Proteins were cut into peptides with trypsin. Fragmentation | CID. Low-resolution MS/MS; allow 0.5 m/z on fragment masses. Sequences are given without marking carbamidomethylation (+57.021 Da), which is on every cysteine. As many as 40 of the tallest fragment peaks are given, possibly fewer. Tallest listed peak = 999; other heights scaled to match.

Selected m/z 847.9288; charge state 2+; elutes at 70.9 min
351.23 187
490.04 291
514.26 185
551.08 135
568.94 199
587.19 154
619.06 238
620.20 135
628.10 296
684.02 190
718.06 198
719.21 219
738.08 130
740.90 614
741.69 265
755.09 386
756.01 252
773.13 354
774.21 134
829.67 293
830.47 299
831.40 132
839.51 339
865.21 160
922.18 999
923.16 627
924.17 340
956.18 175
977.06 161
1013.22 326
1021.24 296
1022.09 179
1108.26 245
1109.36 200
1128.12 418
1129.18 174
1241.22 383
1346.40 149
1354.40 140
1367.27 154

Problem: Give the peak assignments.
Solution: y4 (490.04), y5 (619.06), y6 (718.06), y7 (865.21), y8 (922.18), y9 (1021.24), y10 (1108.26), y13 (1367.27), y13(2+) (684.02), y14(2+) (740.90), b6 (587.19), b8 (773.13), b10 (977.06), b6-18 (568.94), b8-18 (755.09), precursor-17(2+) (839.51), b8 M+1 (774.21), y8 M+1 (923.16), y9 M+1 (1022.09), y10 M+1 (1109.36)

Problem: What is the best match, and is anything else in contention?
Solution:
1) DVLDGSSVGFVETLEK (prob. 0.99)

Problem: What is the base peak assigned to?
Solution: The ion at m/z 922.18 is y8, corresponding to the last 8 residues (GFVETLEK), charge 1+.

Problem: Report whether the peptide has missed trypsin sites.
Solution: Missed cleavages: none.

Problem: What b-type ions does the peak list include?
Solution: b6, b8 and b10.